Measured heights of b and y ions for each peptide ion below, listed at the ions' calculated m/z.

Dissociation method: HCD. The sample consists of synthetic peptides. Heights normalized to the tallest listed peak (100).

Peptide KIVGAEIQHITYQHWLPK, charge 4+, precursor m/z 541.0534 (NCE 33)
[244.166,100] (y2)
[910.976,49] (y15++)
[147.113,24] (y1)
[661.854,23] (y10++)
[357.250,21] (y3)
[536.782,21] (y8++)
[598.356,21] (b6)
[1072.557,20] (y8)
[543.329,17] (y4)
[680.388,17] (y5)
[882.465,15] (y14++)
[593.324,14] (y9++)
[782.425,13] (y12++)
[809.939,13] (b14++)
[242.186,11] (b2)
[540.295,11] (b14+++)
[741.409,11] (b13++)
[602.321,10] (b15+++)
[640.676,10] (y16+++)
[711.440,10] (b7)
[725.883,10] (y11++)
[607.653,8] (y15+++)
[846.946,8] (y13++)
[902.978,8] (b15++)
[1185.641,8] (y9)
[340.698,7] (y5++)
[469.313,7] (b5)
[488.782,7] (b9++)
[588.646,7] (y14+++)
[971.510,7] (y7)
[1322.700,7] (y10)
[341.255,6] (b3)
[441.572,6] (y10+++)
[595.848,6] (b11++)
[677.380,6] (b12++)
[808.446,6] (y6)
[960.510,6] (y16++)
[545.324,4] (b10++)
[486.259,3] (y7++)
[640.016,3] (b16+++)
[678.370,3] (y17+++)
[272.168,1] (y4++)
[1450.759,1] (y11)

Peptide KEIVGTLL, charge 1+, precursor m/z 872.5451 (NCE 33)
[371.229,100] (b3)
[470.297,75] (b4)
[741.451,66] (b7)
[628.366,62] (b6)
[258.145,51] (b2)
[527.319,31] (b5)
[502.324,13] (y5)
[245.186,10] (y2)
[615.408,6] (y6)
[346.234,3] (y3)
[403.255,3] (y4)

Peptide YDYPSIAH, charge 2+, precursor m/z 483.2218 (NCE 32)
[524.283,100] (y5)
[156.077,69] (y1)
[279.098,69] (b2)
[227.114,65] (y2)
[802.373,40] (y7)
[687.346,32] (y6)
[427.230,31] (y4)
[262.645,24] (y5++)
[401.690,15] (y7++)
[340.198,13] (y3)
[344.177,7] (y6++)

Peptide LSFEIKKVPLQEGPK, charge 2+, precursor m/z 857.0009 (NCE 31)
[768.425,100] (y7)
[995.588,61] (y9)
[867.493,59] (y8)
[477.234,53] (b4)
[1123.683,43] (y10)
[945.577,33] (b8)
[301.187,31] (y3)
[244.166,20] (y2)
[430.230,18] (y4)
[756.943,14] (y13++)
[846.508,14] (b7)
[1236.767,14] (y11)
[590.318,12] (b5)
[800.459,12] (y14++)
[562.345,10] (y10++)
[683.409,10] (y12++)
[201.123,8] (b2)
[147.113,6] (y1)
[558.288,6] (y5)
[618.887,6] (y11++)
[1412.815,6] (b12)
[348.192,4] (b3)
[1365.810,4] (y12)

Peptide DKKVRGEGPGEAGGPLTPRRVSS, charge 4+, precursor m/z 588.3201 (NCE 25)
[703.050,100] (y21+++)
[660.352,38] (y20+++)
[599.339,22] (y12++)
[563.820,20] (y11++)
[244.129,15] (b2)
[494.267,9] (y15+++)
[692.371,9] (y14++)
[769.408,9] (y16++)
[612.820,7] (b12++)
[407.233,6] (b7++)
[740.897,6] (y15++)
[513.274,5] (y16+++)
[106.050,4] (y1)
[193.082,4] (y2)
[435.743,4] (b8++)
[484.270,4] (b9++)
[627.329,4] (y19+++)
[663.860,4] (y13++)
[372.224,2] (b3)
[512.780,2] (b10++)
[535.309,2] (y10++)
[550.625,2] (b17+++)
[575.296,2] (y18+++)
[774.910,2] (b16++)
[862.440,2] (y18++)

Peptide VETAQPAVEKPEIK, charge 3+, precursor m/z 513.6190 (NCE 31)
[1010.588,100] (y9)
[505.798,70] (y9++)
[229.118,48] (b2)
[655.869,33] (y12++)
[486.292,22] (y4)
[260.197,19] (y2)
[720.391,16] (y13++)
[743.430,16] (y6)
[842.498,15] (y7)
[614.387,11] (y5)
[913.535,10] (y8)
[147.113,9] (y1)
[569.827,8] (y10++)
[605.346,8] (y11++)
[330.166,5] (b3)
[529.262,5] (b5)
[697.352,3] (b7)
[421.753,2] (y7++)
[457.271,2] (y8++)
[1138.647,2] (y10)

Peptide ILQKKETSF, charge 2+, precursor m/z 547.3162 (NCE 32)
[490.774,100] (y8++)
[867.457,66] (y7)
[739.398,55] (y6)
[227.175,38] (b2)
[611.304,32] (y5)
[253.118,29] (y2)
[166.086,27] (y1)
[434.232,26] (y7++)
[980.541,21] (y8)
[355.234,9] (b3)
[841.514,9] (b7)
[464.777,6] (b8++)
[928.546,6] (b8)
[354.166,4] (y3)
[421.261,3] (b7++)
[611.424,3] (b5)
[483.329,2] (b4)
[483.209,1] (y4)

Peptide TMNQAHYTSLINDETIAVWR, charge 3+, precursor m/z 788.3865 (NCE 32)
[531.304,100] (y4)
[745.436,79] (y6)
[1103.548,79] (y9)
[644.388,61] (y5)
[989.505,48] (y8)
[1147.520,45] (b10)
[361.198,42] (y2)
[460.267,36] (y3)
[874.478,36] (y7)
[175.119,27] (y1)
[1034.436,24] (b9)
[846.356,21] (b7)
[1260.604,21] (b11)
[947.404,15] (b8)
[1216.632,12] (y10)
[233.095,9] (b2)
[574.264,9] (b10++)
[683.293,9] (b6)

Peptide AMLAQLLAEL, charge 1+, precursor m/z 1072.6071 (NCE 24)
[941.512,100] (b9)
[741.433,67] (b7)
[628.349,64] (b6)
[812.470,58] (b8)
[515.265,16] (b5)
[686.408,9] (y6)
[558.350,8] (y5)
[316.169,7] (b3)
[387.206,7] (b4)